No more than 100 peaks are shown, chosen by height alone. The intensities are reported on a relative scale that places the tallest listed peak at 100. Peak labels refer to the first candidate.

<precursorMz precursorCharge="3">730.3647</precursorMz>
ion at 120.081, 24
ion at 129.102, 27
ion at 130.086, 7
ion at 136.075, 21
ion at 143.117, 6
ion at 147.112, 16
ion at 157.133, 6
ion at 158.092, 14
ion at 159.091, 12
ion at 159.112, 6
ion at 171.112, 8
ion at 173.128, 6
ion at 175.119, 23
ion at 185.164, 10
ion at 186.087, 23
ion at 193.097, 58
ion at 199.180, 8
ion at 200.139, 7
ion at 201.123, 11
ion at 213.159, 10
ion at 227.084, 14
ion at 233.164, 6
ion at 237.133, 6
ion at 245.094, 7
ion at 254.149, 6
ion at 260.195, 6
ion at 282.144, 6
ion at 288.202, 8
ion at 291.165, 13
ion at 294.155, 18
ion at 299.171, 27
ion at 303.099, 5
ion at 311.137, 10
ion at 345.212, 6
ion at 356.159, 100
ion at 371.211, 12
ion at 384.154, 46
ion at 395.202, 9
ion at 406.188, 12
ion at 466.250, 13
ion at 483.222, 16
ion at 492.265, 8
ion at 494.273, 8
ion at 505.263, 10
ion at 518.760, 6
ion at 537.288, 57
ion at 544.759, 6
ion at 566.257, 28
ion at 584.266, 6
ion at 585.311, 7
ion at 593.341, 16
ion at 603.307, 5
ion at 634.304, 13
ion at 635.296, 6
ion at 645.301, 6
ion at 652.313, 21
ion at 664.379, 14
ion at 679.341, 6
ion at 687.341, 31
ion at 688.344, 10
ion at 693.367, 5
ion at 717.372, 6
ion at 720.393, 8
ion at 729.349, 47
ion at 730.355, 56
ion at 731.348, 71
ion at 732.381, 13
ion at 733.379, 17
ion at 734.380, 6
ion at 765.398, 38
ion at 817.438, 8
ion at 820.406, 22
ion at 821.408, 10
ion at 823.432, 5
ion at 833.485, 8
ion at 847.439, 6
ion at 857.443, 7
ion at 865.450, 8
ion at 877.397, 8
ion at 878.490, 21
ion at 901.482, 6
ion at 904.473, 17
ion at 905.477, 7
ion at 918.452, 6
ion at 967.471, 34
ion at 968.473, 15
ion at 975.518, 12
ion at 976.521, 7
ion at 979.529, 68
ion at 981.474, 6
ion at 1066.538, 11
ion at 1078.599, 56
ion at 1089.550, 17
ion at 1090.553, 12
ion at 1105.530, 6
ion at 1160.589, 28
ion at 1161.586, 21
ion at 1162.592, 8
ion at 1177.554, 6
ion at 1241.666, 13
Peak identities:
y1 +K: 147.11
y3 +GS: 291.17
y4 +D: 406.19
y5 +V: 505.26
y6 +E: 634.30
y7 +V: 733.38
y8 +S: 820.41
y9 +F: 967.47
y10 +V: 1066.54
b2 +[Carbamidomethyl]-VH: 294.16
b3 +T: 395.20
b4 +V: 494.27
b5 +V: 593.34
b6 +A: 664.38
b8 +SN: 865.45
b10^2 +NG: 518.76
y1-NH3: 130.09
b8-H2O: 847.44
b11-H2O: 1105.53
b12-NH3^2: 603.31
a1: 129.10
F immonium: 120.08
y7 M+1: 734.38
y8 M+1: 821.41
y9 M+1: 968.47
Possible identities:
#1 [Carbamidomethyl]-VHTVVASNNGSVFSVEVDGSK	low
#2 VH[Carbamidomethyl]TVVASNNGSVFSVEVDGSK	very low
Same sequence; the site is what is uncertain.
Neutral mass: 2188.072 Da

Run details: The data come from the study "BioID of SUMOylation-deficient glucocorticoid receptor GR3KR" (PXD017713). Sample source (organism): Homo sapiens. Biotinylated proteins purified on Strep-Tactin beads, eluted with biotin, reduced, alkylated, trypsin digested, C18 cleanup; nanoLC C18 60-min gradient on Orbitrap Elite, DDA top20 CID in ion trap. Recorded for this sample: strain: Flp-In 293 T-REx; material: cells; genotype: BirA*-GR3KR SUMOylation-deficient glucocorticoid receptor (K277,293,703R), tetracycline-inducible; treatment: dexamethasone; time: 6 h; extract: Strep-Tactin biotin pull-down. Proteins were digested with trypsin. Fragmentation was carried out by HCD, with LTQ Orbitrap Elite as the instrument.